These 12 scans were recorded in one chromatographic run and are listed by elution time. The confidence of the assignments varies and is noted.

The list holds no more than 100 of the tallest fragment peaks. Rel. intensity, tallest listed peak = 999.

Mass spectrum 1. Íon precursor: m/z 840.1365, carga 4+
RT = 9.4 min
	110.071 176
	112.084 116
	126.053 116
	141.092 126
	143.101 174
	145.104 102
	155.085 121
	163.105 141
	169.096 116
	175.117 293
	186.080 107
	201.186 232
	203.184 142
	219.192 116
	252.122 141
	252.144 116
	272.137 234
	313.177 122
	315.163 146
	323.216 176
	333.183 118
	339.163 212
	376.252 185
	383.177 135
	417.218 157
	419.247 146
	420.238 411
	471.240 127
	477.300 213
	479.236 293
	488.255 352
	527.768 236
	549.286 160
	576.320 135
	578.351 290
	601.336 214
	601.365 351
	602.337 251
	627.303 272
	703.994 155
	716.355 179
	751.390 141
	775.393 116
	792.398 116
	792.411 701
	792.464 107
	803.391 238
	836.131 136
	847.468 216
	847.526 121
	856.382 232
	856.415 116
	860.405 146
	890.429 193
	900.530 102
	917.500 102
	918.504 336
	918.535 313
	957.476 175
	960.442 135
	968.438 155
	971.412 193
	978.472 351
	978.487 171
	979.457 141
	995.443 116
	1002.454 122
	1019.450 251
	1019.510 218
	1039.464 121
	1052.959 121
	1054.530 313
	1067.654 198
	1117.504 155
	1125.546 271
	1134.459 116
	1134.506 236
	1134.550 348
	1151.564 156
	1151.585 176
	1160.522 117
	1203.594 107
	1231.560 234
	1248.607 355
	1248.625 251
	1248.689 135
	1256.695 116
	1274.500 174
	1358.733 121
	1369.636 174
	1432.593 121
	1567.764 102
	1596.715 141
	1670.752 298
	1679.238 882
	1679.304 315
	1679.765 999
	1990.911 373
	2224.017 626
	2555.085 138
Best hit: (+304.21)-DRTDGEFQDNNLRENN(+0.98)DESSDIAQNR [toss-up, 55%] / (+304.21)-DRTDGEFQDNNLREN(+0.98)NDESSDIAQNR [long shot, 25%] / (+304.21)-DRTDGEFQDN(+0.98)NLRENNDESSDIAQNR [long shot, 10%] / (+304.21)-DRTDGEFQDNN(+0.98)LRENNDESSDIAQNR [long shot, 5%]
These differ only in where the modification sits.
Precursor neutral mass: 3356.517 Da
Fragment matches (first sequence):
* 175.12 = y1
* 272.14 = y2-NH3
* 417.22 = y3
* 420.24 = b1
* 488.26 = y4
* 601.34 = y5
* 627.30 = b8^2
* 716.36 = y6
* 775.39 = b4-NH3
* 792.41 = b4
* 803.39 = y7
* 890.43 = y8
* 978.47 = b6
* 995.44 = y17^2
* 1002.45 = y9-NH3
* 1052.96 = y18^2
* 1125.55 = b7
* 1134.51 = y10
* 1596.72 = b11
* 2224.02 = b16
* 2555.09 = b19

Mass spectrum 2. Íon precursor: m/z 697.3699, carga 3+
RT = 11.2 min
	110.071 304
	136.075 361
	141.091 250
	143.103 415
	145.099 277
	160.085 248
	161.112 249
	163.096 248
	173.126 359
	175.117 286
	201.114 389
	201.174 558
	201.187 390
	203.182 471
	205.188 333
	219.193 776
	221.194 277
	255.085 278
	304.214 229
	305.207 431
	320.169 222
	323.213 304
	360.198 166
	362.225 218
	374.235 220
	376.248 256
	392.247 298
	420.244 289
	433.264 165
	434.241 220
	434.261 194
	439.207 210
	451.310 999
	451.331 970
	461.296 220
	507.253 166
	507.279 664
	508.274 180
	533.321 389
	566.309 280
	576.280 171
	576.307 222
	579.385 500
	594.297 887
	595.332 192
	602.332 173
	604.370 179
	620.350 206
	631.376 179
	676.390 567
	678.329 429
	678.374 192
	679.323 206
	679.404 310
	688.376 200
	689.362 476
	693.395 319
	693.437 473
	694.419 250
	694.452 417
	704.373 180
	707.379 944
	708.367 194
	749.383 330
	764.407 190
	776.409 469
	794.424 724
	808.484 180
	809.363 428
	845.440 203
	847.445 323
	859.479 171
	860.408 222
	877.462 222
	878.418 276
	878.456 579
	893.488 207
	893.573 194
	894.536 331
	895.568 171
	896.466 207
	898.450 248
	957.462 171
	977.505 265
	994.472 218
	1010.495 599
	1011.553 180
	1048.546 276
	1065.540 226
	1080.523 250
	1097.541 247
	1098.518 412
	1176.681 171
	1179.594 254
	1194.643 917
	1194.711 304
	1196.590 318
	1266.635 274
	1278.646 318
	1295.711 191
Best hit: (+304.21)-SDSISTN(+0.98)SVSIN(+0.98)QK(+304.21) [very likely, 95%]
Modifications: an iTRAQ 8-plex tag on the N-terminus, deamidation on N7, deamidation on N12 and an iTRAQ 8-plex tag on K14
Precursor neutral mass: 2089.088 Da
Fragment matches:
* 392.25 = b1
* 451.31 = y1
* 507.28 = b2
* 566.31 = a3
* 579.39 = y2
* 594.30 = b3
* 707.38 = b4
* 776.41 = b5-H2O
* 794.42 = b5
* 877.46 = b6-H2O
* 894.54 = y5
* 1010.50 = b7
* 1097.54 = b8
* 1196.59 = b9

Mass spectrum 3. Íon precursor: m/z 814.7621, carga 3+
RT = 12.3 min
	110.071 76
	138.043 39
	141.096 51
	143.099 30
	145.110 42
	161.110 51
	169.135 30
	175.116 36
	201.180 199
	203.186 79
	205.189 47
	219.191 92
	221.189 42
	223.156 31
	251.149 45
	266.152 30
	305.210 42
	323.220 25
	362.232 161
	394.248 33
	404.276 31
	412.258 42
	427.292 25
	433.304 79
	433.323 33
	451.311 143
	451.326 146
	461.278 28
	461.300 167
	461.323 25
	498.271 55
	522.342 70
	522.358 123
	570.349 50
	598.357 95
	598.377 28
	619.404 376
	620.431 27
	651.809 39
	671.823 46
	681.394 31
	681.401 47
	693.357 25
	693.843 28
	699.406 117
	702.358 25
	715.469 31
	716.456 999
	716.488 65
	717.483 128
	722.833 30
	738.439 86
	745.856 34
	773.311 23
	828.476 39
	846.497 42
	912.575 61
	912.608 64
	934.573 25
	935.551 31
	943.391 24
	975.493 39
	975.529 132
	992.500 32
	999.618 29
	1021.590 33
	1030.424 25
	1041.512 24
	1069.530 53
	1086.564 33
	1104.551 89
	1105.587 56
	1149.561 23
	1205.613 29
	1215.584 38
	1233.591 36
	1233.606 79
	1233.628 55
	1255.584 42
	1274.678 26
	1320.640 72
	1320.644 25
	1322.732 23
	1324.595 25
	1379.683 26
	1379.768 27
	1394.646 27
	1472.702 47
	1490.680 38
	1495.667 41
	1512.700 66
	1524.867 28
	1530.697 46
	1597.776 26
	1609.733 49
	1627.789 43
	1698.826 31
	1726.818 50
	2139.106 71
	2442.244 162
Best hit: (+304.21)-GVHTFEEESTSPVPPAK(+304.21), carrying a sodium ion in place of a proton (+21.982 Da) at an undetermined site [very likely, 90%]
Precursor neutral mass: 2441.264 Da
Fragment matches:
* 110.07 = immonium H
* 305.21 = whole tag
* 362.23 = b1
* 433.30 = a2
* 451.31 = y1
* 461.30 = b2
* 522.36 = y2
* 598.36 = b3
* 619.40 = y3
* 671.82 = b9^2
* 681.40 = b4-H2O
* 699.41 = b4
* 716.46 = y4
* 828.48 = b5-H2O
* 912.58 = y6
* 975.53 = b6
* 999.62 = y7
* 1086.56 = b7-H2O
* 1104.55 = b7
* 1255.58 = b8
* 1324.60 = b9-H2O
* 1512.70 = b11-H2O
* 1530.70 = b11
* 1609.73 = b12-H2O
* 1698.83 = a13
* 1726.82 = b13

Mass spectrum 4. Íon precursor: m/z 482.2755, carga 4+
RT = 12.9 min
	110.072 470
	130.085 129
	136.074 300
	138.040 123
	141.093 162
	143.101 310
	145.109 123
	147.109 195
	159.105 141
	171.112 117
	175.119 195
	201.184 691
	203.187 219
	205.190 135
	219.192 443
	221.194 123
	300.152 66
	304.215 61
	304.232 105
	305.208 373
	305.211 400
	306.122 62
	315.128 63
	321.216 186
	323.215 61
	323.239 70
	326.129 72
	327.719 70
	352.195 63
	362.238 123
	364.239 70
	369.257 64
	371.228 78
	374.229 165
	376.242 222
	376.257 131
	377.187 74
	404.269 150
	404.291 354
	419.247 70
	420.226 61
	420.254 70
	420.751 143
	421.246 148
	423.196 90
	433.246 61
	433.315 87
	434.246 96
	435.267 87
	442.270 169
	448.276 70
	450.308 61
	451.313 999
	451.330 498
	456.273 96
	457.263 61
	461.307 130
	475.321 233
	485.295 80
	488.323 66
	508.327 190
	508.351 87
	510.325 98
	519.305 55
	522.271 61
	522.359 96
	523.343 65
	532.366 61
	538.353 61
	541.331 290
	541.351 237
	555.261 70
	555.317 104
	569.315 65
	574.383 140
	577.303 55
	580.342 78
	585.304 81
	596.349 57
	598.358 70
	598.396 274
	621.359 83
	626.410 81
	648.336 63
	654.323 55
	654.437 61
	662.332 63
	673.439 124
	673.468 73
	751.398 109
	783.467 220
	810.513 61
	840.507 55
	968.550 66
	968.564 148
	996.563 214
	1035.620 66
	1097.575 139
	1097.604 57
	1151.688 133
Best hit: (+304.21)-VHIEGAGETEFK(+304.21) picked at isotope +1 [near certain, 99%]
Modifications: an iTRAQ 8-plex tag on the N-terminus and an iTRAQ 8-plex tag on K12
Precursor neutral mass: 1925.073 Da (M+1 peak)
Fragment matches:
* 110.07 = immonium H
* 327.72 = b3^2
* 420.75 = b5^2
* 451.31 = y1
* 456.27 = b6^2
* 523.34 = b2-H2O
* 541.33 = b2
* 598.40 = y2
* 654.44 = b3
* 783.47 = b4
* 840.51 = b5
* 968.55 = b7
* 1097.58 = b8

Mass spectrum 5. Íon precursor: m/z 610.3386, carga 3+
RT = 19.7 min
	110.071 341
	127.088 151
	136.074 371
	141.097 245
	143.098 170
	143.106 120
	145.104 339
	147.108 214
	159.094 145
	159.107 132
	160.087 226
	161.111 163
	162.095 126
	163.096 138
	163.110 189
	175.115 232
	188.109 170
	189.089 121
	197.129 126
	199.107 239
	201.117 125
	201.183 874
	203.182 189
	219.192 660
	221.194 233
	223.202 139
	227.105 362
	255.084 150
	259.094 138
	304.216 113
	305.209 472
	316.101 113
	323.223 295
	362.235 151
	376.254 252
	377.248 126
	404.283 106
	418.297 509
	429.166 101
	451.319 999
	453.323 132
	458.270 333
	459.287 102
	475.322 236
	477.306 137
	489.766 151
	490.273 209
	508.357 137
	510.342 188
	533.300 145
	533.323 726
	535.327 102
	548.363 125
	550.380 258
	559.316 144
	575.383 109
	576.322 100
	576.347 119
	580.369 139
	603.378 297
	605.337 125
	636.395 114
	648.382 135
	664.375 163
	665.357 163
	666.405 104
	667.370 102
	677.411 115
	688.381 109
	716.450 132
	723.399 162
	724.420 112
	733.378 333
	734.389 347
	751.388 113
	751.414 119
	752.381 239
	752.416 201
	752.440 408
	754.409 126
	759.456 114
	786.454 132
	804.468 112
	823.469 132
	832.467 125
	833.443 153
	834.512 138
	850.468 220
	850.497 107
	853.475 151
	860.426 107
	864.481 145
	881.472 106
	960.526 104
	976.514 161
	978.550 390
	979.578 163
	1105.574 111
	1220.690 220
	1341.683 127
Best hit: (+304.21)-LDMSVPESDVK(+304.21) picked at isotope +1 [near certain, 99%]
Modifications: an iTRAQ 8-plex tag on the N-terminus and an iTRAQ 8-plex tag on K11
Precursor neutral mass: 1827.994 Da (M+1 peak)
Fragment matches:
* 418.30 = b1
* 451.32 = y1
* 489.77 = y6^2
* 533.32 = b2
* 550.38 = y2
* 648.38 = y3-NH3
* 664.38 = b3
* 723.40 = a4
* 733.38 = b4-H2O
* 751.39 = b4
* 752.44 = y4
* 832.47 = b5-H2O
* 850.47 = b5
* 881.47 = y5
* 960.53 = y6-H2O
* 978.55 = y6

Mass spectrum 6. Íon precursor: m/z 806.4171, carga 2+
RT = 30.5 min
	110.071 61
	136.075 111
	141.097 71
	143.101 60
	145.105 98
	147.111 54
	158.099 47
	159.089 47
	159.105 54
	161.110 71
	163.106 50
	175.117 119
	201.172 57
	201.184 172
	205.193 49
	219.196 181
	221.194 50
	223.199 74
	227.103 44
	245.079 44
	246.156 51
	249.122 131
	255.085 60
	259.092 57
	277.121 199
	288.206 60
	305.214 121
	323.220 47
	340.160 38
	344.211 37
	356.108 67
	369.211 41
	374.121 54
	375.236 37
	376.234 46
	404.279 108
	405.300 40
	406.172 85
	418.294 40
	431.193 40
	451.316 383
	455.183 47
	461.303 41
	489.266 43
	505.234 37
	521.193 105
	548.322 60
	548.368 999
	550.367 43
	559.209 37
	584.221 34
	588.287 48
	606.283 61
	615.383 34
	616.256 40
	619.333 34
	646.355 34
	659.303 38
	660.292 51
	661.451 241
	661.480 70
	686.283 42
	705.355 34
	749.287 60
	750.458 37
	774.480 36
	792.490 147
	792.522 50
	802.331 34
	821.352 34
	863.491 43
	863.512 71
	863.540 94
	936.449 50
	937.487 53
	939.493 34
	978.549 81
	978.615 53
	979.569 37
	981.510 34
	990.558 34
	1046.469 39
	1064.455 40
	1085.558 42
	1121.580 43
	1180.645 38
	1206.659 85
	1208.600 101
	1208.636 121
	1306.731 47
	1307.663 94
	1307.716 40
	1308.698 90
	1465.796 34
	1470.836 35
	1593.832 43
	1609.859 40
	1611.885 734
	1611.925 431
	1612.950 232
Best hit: FEEDLDAMLPK(+304.21) [near certain, 99%]
Modifications: an iTRAQ 8-plex tag on K11
Precursor neutral mass: 1610.820 Da
Fragment matches:
* 249.12 = a2
* 277.12 = b2
* 431.19 = internal-LDAM
* 451.32 = y1
* 521.19 = b4
* 548.37 = y2
* 616.26 = b5-H2O
* 661.45 = y3
* 749.29 = b6
* 774.48 = y4-H2O
* 792.49 = y4
* 802.33 = b7-H2O
* 863.54 = y5
* 978.55 = y6
* 1046.47 = b9-H2O
* 1064.46 = b9
* 1206.66 = y8

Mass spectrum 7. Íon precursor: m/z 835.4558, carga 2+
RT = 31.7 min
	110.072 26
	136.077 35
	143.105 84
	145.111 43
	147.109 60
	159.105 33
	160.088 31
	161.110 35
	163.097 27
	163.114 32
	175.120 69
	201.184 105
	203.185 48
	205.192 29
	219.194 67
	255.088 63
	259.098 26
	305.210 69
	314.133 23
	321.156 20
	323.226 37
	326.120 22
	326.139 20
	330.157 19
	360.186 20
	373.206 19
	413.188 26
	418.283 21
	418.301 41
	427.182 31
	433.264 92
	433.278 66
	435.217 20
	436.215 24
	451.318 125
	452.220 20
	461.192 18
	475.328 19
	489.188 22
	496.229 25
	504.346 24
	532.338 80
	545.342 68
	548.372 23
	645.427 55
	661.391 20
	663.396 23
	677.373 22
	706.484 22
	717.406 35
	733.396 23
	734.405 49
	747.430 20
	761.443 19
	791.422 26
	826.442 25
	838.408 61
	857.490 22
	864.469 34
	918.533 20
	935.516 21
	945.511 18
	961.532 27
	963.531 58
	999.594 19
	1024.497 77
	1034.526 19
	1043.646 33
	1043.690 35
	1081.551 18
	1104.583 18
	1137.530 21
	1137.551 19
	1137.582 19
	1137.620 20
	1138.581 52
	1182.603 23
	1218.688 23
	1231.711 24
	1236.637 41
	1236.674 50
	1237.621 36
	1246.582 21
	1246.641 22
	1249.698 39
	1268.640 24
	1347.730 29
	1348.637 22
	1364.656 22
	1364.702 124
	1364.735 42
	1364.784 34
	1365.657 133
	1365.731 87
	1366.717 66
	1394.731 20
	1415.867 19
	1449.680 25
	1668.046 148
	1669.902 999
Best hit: (+304.21)-QVIWSVAENYR picked at isotope +1 [very likely, 85%]
Modifications: an iTRAQ 8-plex tag on the N-terminus
Precursor neutral mass: 1668.897 Da (M+1 peak)
Fragment matches:
* 136.08 = immonium Y
* 175.12 = y1
* 321.16 = y2-NH3
* 433.28 = b1
* 452.22 = y3
* 504.35 = a2
* 532.34 = b2
* 645.43 = b3
* 826.44 = precursor-NH3^2
* 838.41 = y7
* 918.53 = b5
* 999.59 = b6-H2O
* 1024.50 = y8
* 1137.58 = y9
* 1138.58 = y9 13C
* 1236.64 = y10

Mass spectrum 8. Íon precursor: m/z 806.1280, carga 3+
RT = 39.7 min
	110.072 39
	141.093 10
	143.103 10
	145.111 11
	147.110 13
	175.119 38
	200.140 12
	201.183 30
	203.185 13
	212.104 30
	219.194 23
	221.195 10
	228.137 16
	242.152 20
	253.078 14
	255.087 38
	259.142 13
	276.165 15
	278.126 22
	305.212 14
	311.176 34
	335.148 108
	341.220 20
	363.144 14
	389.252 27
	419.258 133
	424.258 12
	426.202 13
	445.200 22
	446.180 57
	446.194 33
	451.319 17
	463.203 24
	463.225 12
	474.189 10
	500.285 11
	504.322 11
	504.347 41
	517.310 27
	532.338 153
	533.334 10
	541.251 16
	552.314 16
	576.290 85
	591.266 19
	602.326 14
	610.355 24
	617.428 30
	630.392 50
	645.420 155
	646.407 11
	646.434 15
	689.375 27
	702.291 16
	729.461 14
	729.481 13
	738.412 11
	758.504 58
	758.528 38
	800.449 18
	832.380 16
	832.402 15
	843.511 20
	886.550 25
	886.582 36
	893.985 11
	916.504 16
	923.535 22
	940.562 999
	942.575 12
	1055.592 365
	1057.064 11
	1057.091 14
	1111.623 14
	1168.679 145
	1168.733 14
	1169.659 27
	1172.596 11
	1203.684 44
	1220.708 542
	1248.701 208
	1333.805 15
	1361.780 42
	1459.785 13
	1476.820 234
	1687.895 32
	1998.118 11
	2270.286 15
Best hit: (+304.21)-NLILQGD(-18.01)AHIDPNVLQLTR [very likely, 85%]
Modifications: an iTRAQ 8-plex tag on the N-terminus and dehydration on D7
Precursor neutral mass: 2415.362 Da
Fragment matches:
* 110.07 = immonium H
* 175.12 = y1
* 212.10 = internal-PN
* 242.15 = internal-LQ
* 259.14 = y2-NH3
* 276.17 = y2
* 305.21 = whole tag
* 341.22 = internal-VLQ
* 363.14 = internal-GD(-18.01)AH
* 389.25 = y3
* 419.26 = b1
* 424.26 = internal-PNVL
* 500.29 = y4-NH3
* 504.35 = a2
* 517.31 = y4
* 532.34 = b2
* 552.31 = internal-PNVLQ
* 617.43 = a3
* 630.39 = y5
* 645.42 = b3
* 729.46 = y6
* 758.50 = b4
* 800.45 = precursor-NH3^3
* 843.51 = y7
* 886.58 = b5
* 893.99 = b14^2
* 923.54 = y8-NH3
* 940.56 = y8
* 1055.59 = y9
* 1111.62 = b8
* 1168.68 = y10
* 1220.71 = a9
* 1248.70 = b9
* 1361.78 = b10
* 1459.79 = b11-NH3
* 1476.82 = b11
* 1687.90 = b13
* 1998.12 = y18

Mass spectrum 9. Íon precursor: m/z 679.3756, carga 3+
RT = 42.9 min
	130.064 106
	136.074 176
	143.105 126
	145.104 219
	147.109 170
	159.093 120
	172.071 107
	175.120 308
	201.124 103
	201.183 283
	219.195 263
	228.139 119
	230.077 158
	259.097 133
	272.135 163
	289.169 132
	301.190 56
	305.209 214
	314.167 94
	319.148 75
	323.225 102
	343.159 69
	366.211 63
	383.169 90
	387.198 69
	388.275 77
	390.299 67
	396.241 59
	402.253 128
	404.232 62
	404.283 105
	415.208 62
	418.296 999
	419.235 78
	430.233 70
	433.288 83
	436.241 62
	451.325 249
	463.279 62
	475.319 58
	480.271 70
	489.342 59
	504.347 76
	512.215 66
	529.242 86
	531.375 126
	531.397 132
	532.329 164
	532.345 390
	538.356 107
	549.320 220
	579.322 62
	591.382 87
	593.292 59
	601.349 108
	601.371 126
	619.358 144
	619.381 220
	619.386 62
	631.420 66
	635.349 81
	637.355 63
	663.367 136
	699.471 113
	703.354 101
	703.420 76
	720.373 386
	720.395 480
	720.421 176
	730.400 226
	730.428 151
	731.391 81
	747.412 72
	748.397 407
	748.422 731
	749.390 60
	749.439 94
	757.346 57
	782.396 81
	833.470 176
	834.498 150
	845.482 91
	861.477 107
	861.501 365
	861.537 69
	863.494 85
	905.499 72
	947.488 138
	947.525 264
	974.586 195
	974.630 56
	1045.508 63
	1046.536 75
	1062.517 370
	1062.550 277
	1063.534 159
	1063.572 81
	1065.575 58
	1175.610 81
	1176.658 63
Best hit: (+304.21)-LNSELLN(+0.98)NLGNFINR [likely, 80%] / (+304.21)-LNSELLNN(+0.98)LGNFINR [long shot, 20%]
These differ only in where the modification sits.
Precursor neutral mass: 2035.105 Da
Fragment matches (first sequence):
* 175.12 = y1
* 272.14 = y2-NH3
* 289.17 = y2
* 390.30 = a1
* 402.25 = y3
* 418.30 = b1
* 504.35 = a2
* 532.35 = b2
* 549.32 = y4
* 591.38 = a3
* 601.37 = b3-H2O
* 619.38 = b3
* 663.37 = y5
* 703.35 = y6-NH3
* 720.37 = y6
* 720.42 = a4
* 730.40 = b4-H2O
* 731.39 = b4-NH3
* 748.42 = b4
* 833.47 = y7
* 861.50 = b5
* 947.49 = y8
* 974.59 = b6
* 1045.51 = y9-NH3
* 1062.52 = y9
* 1175.61 = y10

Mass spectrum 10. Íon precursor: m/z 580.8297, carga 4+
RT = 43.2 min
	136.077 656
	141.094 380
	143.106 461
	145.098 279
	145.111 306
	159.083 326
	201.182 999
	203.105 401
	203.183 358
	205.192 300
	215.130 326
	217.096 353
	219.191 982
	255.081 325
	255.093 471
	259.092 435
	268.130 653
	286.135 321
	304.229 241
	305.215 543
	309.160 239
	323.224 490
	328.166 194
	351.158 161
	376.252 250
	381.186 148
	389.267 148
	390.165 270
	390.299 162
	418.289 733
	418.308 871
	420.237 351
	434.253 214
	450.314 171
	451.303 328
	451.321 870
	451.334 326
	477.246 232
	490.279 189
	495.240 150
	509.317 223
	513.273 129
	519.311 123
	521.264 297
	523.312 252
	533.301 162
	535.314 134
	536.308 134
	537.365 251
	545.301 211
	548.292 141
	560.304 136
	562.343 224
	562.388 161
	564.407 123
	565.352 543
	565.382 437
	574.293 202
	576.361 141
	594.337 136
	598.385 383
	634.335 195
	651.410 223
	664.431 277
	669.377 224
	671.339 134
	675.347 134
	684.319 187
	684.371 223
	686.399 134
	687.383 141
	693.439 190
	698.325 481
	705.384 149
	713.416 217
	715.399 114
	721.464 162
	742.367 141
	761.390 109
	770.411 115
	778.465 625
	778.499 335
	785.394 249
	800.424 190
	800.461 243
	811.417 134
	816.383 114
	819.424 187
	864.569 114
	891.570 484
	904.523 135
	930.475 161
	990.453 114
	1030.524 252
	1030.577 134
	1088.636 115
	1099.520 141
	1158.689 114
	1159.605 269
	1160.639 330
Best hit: (+304.21)-IFVGGLPSTITESDFK(+304.21) picked at isotope +1 [near certain, 99%]
Modifications: an iTRAQ 8-plex tag on the N-terminus and an iTRAQ 8-plex tag on K16
Precursor neutral mass: 2319.290 Da (M+1 peak)
Fragment matches:
* 305.22 = whole tag
* 390.30 = a1
* 418.29 = b1
* 451.32 = y1
* 537.37 = a2
* 598.39 = y2
* 664.43 = b3
* 713.42 = y3
* 721.46 = b4
* 778.47 = b5
* 800.46 = y4
* 819.42 = y13-H2O^2
* 891.57 = b6
* 1030.52 = y6
* 1158.69 = b9-H2O

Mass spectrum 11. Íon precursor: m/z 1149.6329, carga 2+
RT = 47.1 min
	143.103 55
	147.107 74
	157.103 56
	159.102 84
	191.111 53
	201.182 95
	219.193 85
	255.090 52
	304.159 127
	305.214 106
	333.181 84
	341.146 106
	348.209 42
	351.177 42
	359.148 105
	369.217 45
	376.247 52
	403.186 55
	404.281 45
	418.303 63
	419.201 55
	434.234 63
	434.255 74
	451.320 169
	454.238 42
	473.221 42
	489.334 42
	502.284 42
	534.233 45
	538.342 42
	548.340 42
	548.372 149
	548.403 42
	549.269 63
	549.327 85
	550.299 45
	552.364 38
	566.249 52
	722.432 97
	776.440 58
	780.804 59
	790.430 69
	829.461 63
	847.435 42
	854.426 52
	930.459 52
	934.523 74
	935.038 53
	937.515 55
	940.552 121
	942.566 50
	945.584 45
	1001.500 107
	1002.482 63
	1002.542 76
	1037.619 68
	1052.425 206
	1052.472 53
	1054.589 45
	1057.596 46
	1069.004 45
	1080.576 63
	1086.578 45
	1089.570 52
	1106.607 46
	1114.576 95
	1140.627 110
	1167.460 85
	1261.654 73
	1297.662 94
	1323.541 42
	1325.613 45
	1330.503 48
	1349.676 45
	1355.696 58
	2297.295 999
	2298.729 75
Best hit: (+304.21)-EDFSFALFSGGLSSPK(+304.21) picked at isotope +1 [very likely, 85%]
Modifications: an iTRAQ 8-plex tag on the N-terminus and an iTRAQ 8-plex tag on K16
Precursor neutral mass: 2297.251 Da (M+1 peak)
Fragment matches:
* 305.21 = whole tag
* 434.26 = b1
* 451.32 = y1
* 548.37 = y2
* 722.43 = y4
* 930.46 = b5
* 1001.50 = b6
* 1086.58 = a7
* 1114.58 = b7
* 1261.65 = b8

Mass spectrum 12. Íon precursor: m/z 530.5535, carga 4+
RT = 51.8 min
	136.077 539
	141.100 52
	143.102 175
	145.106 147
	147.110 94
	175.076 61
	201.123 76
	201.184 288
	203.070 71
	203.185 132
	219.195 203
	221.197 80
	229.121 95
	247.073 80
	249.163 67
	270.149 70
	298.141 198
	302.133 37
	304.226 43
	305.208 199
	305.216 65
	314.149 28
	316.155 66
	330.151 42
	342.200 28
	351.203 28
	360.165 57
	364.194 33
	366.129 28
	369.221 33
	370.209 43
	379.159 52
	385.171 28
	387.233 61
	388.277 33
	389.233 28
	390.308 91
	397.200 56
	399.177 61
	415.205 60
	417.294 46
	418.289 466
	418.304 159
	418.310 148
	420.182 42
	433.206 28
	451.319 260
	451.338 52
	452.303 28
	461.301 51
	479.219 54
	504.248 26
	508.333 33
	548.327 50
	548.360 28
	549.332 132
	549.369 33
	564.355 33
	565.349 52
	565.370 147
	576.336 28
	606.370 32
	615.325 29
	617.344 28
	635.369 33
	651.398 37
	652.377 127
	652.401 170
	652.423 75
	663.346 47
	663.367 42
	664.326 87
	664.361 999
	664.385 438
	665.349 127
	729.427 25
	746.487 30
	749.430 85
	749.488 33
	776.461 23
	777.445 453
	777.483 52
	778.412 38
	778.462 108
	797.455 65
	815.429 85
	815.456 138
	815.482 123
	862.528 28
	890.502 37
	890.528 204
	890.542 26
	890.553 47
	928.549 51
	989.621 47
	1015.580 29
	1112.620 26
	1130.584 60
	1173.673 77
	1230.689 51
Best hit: (+304.21)-LMDLIVN(+0.98)SLYSNK(+304.21) [likely, 80%] / (+304.21)-LMDLIVNSLYSNK(+304.21) picked at isotope +1 [long shot, 10%]
Deamidation and a 13C precursor both add about 1 Da.
Precursor neutral mass: 2118.185 Da
Fragment matches (first sequence):
* 136.08 = immonium Y
* 302.13 = internal-VN(+0.98)S
* 342.20 = internal-DLI
* 390.31 = a1
* 418.30 = b1
* 451.32 = y1
* 548.33 = y2-NH3
* 549.33 = b2
* 565.37 = y2
* 635.37 = y3-NH3
* 652.40 = y3
* 663.37 = y9-NH3^2
* 664.36 = b3
* 777.45 = b4
* 797.46 = y4-H2O
* 815.46 = y4
* 890.53 = b5
* 928.55 = y5
* 1015.58 = y6
* 1130.58 = y7

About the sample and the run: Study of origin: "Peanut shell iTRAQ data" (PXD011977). Organism(s): Arachis hypogaea. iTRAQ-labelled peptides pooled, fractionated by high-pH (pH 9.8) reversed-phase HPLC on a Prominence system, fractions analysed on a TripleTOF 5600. Sample details: run type: fraction series; material: shell; extract: high-pH reversed-phase peptide fraction; itraq channels: mixed treatment conditions. enzyme=trypsin. Spectra were acquired on TripleTOF 5600.